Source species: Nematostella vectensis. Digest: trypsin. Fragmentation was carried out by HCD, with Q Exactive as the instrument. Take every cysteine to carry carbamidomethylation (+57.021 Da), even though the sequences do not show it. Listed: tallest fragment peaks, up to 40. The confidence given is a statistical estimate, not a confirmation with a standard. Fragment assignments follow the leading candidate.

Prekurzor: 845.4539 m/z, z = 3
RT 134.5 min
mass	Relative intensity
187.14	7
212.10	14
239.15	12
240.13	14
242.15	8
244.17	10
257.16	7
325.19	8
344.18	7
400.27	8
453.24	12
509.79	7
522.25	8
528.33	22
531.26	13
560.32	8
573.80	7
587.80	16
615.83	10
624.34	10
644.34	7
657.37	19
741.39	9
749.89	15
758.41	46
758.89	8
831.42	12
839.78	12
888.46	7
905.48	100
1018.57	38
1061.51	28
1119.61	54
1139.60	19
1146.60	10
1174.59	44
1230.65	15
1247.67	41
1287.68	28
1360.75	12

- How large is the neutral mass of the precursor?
  The neutral mass is 2533.340 Da, from (m/z − 1.00728) × 3.

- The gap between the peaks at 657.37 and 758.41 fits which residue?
  For a gap of 101.04, the match is threonine (T), with residue mass 101.05.

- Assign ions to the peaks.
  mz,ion
244.17,y2
400.27,y3
528.33,y4
657.37,y5
758.41,y6
905.48,y7
453.24,y7(2+)
1018.57,y8
509.79,y8(2+)
1119.61,y9
560.32,y9(2+)
1247.67,y10
624.34,y10(2+)
1360.75,y11
1139.60,y19(2+)
257.16,b2
831.42,b7
1061.51,b9
531.26,b9(2+)
1174.59,b10
587.80,b10(2+)
1287.68,b11
644.34,b11(2+)
758.89,b13(2+)
741.39,y6-17
888.46,y7-17
1230.65,y10-17
615.83,y10-17(2+)
239.15,b2-18
240.13,b2-17
522.25,b9-18(2+)
749.89,b13-18(2+)
1146.60,a10
839.78,precursor-17(3+)
242.15,int(IQ)
344.18,int(LTE)

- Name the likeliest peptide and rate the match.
  KQGPCFLTELIQTIFTEQRPK 0.99

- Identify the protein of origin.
  Vitellogenin (NEMVEDRAFT_v1g205229, A7S177), residues 419 to 439.

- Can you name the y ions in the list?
  y2, y3, y4, y5, y6, y7, y8, y9, y10, y11 and y19.